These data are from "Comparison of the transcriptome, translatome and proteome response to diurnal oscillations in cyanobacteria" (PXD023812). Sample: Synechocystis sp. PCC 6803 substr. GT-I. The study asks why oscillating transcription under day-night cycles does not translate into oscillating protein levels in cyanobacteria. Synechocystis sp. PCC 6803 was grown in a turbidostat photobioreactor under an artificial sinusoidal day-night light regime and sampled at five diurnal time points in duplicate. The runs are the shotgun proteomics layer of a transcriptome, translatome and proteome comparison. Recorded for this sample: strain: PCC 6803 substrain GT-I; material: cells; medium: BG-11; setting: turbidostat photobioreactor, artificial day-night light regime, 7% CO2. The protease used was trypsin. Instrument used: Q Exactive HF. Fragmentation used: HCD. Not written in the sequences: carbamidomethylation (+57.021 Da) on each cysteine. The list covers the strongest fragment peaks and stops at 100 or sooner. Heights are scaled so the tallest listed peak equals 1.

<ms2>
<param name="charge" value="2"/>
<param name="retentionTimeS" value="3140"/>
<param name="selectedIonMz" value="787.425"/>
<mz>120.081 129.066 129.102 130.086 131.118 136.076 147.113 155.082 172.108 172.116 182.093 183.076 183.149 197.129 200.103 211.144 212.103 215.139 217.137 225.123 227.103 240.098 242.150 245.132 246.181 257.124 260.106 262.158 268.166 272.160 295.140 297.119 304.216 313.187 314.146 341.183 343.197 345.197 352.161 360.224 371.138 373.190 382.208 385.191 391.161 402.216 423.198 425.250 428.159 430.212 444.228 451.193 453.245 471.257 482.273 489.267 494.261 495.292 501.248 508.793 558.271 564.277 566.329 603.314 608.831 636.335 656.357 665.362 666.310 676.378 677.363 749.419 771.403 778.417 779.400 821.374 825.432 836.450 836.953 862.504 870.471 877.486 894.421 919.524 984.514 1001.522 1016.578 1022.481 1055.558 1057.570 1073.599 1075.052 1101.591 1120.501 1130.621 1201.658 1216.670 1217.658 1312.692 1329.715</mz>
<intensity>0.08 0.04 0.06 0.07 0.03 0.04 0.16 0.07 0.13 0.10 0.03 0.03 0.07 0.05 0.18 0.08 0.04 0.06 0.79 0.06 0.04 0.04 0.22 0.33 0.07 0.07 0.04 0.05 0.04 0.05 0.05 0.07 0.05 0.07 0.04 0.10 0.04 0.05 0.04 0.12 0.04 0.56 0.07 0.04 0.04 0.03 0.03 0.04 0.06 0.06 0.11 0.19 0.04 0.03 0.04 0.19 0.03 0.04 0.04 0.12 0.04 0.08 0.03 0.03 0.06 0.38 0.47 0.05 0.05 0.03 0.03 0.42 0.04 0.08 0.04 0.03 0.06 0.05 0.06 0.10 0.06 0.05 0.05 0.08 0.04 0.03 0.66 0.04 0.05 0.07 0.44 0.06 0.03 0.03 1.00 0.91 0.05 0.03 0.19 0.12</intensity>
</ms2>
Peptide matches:
1. MLQAGGPGLLFENVK	99%
Molecular formula: C71H116N18O20S
Calculated monoisotopic mass: 1572.8334 Da
Bonds covered: 13 of 14
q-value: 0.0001
Protein's organism: Synechocystis sp.
Precursor neutral mass: 1572.835 Da
Residues the ladder does not order: M1-L2
Ion assignments: y11 (1130.62), y12 (1201.66), a2 (217.14), y9 (1016.58), b3 (373.19), y13-H2O²⁺ (656.36), y10 (1073.60), y6 (749.42), y5 (636.34), b2 (245.13), int(LQ) (242.15), y13-NH3 (1312.69), y4 (489.27), int(QA) (200.10), y1 (147.11), int(QA-CO) (172.11), y9²⁺ (508.79), y3 (360.22), y13 (1329.72), b4 (444.23), y7 (862.50), precursor-H2O²⁺ (778.42), imm(F) (120.08), y8 (919.52), int(GP) (155.08), y2 (246.18), int(QAG) (257.12), int(LQA) (313.19), y1-NH3 (130.09), b9 (825.43), y1-H2O (129.10), a3 (345.20), y13²⁺ (665.36), b6 (558.27), int(PGL) (268.17), y3-NH3 (343.20), int(QAGG) (314.15), int(GGP) (212.10), int(FEN) (391.16), int(AG) (129.07), b5 (501.25), y4-H2O (471.26)